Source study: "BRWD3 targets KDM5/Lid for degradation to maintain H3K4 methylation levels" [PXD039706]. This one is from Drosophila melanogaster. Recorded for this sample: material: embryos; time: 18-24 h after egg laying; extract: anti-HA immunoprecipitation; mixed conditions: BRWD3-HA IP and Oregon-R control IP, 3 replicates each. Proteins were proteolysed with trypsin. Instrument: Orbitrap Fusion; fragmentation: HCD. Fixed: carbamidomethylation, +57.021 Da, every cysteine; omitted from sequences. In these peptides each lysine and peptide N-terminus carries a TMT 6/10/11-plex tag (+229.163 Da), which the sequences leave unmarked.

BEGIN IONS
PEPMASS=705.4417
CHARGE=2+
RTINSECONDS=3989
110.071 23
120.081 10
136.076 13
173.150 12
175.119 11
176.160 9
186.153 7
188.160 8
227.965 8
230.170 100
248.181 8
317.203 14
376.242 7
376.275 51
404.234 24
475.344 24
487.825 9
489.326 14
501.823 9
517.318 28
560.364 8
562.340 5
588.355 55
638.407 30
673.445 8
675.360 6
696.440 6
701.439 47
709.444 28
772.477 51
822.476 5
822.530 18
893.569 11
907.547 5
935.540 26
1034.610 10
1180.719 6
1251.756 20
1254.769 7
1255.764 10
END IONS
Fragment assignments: 376.275 -> y1 +K, 475.344 -> y2 +V, 638.407 -> y3 +Y, 709.444 -> y4 +A, 822.530 -> y5 +L, 893.569 -> y6 +A, 317.203 -> b1 +S, 404.234 -> b2 +S, 517.318 -> b3 +L, 588.355 -> b4 +A, 701.439 -> b5 +L, 772.477 -> b6 +A, 935.540 -> b7 +Y, 1034.610 -> b8 +V, 376.242 -> a2, 489.326 -> a3, 560.364 -> a4, 673.445 -> a5, 907.547 -> a7, 696.440 -> precursor-H2O^2, 136.076 -> Imm-Y, 230.170 -> tag ion
Top hit: SSLALAYVK
Chance of being right: 99%
Modified residues: only the fixed ones | Elemental formula: C60[13C]8H114N12[15N]2O17 | Calculated mass: 1408.8695 Da | Matched intensity: 77% | Bond coverage: 8 of 8 | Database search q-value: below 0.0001 | Protein match: Microsomal triacylglycerol transfer protein (Mtp, Q9VIH3) | Protein positions: 309-317 | Taxon: Drosophila melanogaster | Stretches of unproven order: none